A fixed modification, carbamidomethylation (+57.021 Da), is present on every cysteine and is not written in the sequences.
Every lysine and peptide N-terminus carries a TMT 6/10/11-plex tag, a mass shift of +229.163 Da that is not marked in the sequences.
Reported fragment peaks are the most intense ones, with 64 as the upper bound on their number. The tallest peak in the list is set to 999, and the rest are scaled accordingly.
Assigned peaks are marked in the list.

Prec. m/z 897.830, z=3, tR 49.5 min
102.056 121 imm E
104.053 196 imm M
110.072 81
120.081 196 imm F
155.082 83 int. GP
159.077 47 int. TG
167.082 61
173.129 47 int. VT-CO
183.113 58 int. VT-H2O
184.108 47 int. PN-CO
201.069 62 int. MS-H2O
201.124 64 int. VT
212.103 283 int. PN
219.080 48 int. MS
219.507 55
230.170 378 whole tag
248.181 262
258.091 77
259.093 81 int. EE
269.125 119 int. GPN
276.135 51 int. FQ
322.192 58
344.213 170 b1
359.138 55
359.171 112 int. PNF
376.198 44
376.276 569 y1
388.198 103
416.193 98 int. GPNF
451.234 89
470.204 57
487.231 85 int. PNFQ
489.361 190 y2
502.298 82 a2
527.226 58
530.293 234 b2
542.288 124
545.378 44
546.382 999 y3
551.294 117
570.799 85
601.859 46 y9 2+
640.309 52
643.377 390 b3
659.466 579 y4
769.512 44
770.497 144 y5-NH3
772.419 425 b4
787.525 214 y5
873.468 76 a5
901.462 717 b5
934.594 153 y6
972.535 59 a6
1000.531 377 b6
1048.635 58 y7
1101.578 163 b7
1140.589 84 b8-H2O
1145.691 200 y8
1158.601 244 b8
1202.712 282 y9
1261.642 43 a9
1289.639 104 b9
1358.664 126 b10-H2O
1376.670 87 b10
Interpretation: NWIEEVTGMSIGPNFQLGLK
Confidence: 0.99
Runners-up: none close
Modified residues: only the fixed ones
Bond coverage: 19 of 19
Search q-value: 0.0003
Neutral mass: 2690.468 Da

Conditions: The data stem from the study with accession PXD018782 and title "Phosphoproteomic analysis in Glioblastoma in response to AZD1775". Material from Homo sapiens was analysed. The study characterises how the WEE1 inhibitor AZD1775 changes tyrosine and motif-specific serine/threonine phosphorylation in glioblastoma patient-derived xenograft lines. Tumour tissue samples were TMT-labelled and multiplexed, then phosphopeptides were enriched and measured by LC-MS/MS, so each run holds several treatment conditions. The enzyme used for digestion was trypsin. Ion dissociation was performed by HCD.